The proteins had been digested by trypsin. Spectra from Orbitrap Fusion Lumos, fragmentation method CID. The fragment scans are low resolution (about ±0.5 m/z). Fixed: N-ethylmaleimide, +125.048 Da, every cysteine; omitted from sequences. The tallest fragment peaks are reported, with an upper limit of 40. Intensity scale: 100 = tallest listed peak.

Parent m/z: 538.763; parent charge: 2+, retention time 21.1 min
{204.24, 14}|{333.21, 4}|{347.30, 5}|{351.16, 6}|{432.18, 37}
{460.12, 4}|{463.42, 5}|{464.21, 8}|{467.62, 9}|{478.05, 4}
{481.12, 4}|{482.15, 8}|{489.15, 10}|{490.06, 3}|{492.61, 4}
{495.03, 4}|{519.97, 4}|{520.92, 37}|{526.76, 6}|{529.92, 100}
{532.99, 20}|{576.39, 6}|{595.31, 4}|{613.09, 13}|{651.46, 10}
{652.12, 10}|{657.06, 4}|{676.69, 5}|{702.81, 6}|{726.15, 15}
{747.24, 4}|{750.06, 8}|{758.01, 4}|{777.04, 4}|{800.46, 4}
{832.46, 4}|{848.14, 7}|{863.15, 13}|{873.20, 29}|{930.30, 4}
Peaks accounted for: parent-H2O²⁺ at 529.92; y7²⁺ at 432.18; b7 at 873.20; y6 at 726.15; y2 at 204.24; y5 at 613.09; y7 at 863.15; y8²⁺ at 489.15; b4 at 464.21; y4 at 482.15; b3 at 351.16; b8 at 930.30; b3-H2O at 333.21
Best candidate: VNHLMYDGK
Match confidence: 99%
Calculated monoisotopic mass: 1075.5121 Da
Matched intensity: 58%
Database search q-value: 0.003
Cleavage: one end was not made by the enzyme